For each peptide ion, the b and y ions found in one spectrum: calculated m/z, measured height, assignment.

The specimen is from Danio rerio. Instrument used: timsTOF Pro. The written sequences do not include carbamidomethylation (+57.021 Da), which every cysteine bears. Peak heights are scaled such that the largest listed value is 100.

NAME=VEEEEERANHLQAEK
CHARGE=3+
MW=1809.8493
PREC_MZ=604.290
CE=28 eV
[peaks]
229.118 13 [b2]
276.155 38 [y2]
347.193 40 [y3]
358.161 67 [b3]
420.222 51 [y7(2+)]
475.251 65 [y4]
487.203 41 [b4]
533.791 14 [y9(2+)]
588.335 21 [y5]
598.313 100 [y10(2+)]
612.268 58 [b10(2+)]
662.834 55 [y11(2+)]
668.810 44 [b11(2+)]
725.394 12 [y6]
727.355 66 [y12(2+)]
768.358 57 [b13(2+)]
791.876 86 [y13(2+)]
832.879 60 [b14(2+)]
839.437 22 [y7]
856.398 60 [y14(2+)]
1336.613 50 [b11]
//

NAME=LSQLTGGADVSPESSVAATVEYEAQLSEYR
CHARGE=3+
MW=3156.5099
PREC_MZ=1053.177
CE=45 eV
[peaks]
329.182 21 [b3]
338.182 96 [y2]
398.203 11 [y6(2+)]
442.266 52 [b4]
467.225 100 [y3]
543.314 63 [b5]
554.257 98 [y4]
579.775 25 [y9(2+)]
600.335 60 [b6]
644.296 28 [y10(2+)]
657.357 28 [b7]
667.341 52 [y5]
693.830 50 [y11(2+)]
728.394 64 [b8]
744.354 60 [y12(2+)]
779.873 40 [y13(2+)]
795.400 33 [y6]
815.391 36 [y14(2+)]
843.421 38 [b9]
866.437 66 [y7]
942.489 58 [b10]
995.479 85 [y8]
1029.521 80 [b11]
1065.005 27 [y19(2+)]
1108.521 40 [y20(2+)]
1158.543 48 [y9]
1255.616 46 [b13]
1287.585 54 [y10]
1342.649 10 [b14]
1386.654 12 [y11]
1429.681 23 [b15]
1487.701 26 [y12]
//

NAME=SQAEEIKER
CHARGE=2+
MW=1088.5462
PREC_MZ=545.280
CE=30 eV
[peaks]
287.135 57 [b3]
304.162 79 [y2]
416.178 55 [b4]
432.257 39 [y3]
545.220 63 [b5]
545.341 69 [y4]
658.304 10 [b6]
674.383 57 [y5]
786.399 38 [b7]
803.426 91 [y6]
874.463 100 [y7]
915.442 24 [b8]
//

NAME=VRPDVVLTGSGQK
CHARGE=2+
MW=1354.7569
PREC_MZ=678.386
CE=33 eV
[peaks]
256.177 38 [b2]
275.171 24 [y2]
332.193 38 [y3]
419.225 36 [y4]
468.257 100 [b4]
476.246 83 [y5]
567.325 65 [b5]
577.294 48 [y6]
666.393 83 [b6]
690.378 28 [y7]
779.477 67 [b7]
789.446 41 [y8]
880.525 41 [b8]
888.515 21 [y9]
937.547 11 [b9]
1003.542 17 [y10]
1024.579 8 [b10]
1081.600 36 [b11]
1100.595 7 [y11]
1209.659 25 [b12]
//

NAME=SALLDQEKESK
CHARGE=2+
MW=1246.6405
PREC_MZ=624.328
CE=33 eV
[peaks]
272.160 100 [b3]
363.187 91 [y3]
385.245 59 [b4]
491.282 29 [y4]
500.271 13 [b5]
620.325 56 [y5]
628.330 31 [b6]
748.384 71 [y6]
863.411 51 [y7]
885.468 13 [b8]
976.495 22 [y8]
1014.510 49 [b9]
1089.579 13 [y9]
//

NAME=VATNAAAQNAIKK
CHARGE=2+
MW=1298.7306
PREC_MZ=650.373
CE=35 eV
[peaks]
386.203 84 [b4]
388.292 96 [y3]
457.241 85 [b5]
459.329 64 [y4]
528.278 16 [b6]
573.372 65 [y5]
599.315 16 [b7]
701.430 100 [y6]
772.468 44 [y7]
843.505 93 [y8]
912.453 35 [b10]
914.542 78 [y9]
1129.632 73 [y11]
//

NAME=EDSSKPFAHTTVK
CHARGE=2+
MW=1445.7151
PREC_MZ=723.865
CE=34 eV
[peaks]
245.077 11 [b2]
246.181 11 [y2]
332.109 22 [b3]
347.229 31 [y3]
419.141 35 [b4]
448.277 70 [y4]
547.236 56 [b5]
585.336 39 [y5]
644.289 19 [b6]
656.373 47 [y6]
791.357 8 [b7]
803.441 24 [y7]
862.394 19 [b8]
900.494 100 [y8]
999.453 7 [b9]
1028.589 17 [y9]
1100.501 3 [b10]
1115.621 8 [y10]
1201.548 21 [b11]
1202.653 23 [y11]
1300.617 8 [b12]
//

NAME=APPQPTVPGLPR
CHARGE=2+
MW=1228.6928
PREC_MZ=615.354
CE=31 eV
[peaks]
491.261 21 [b5]
539.330 98 [y5]
691.377 28 [b7]
739.446 100 [y7]
836.499 21 [y8]
1061.610 51 [y10]
//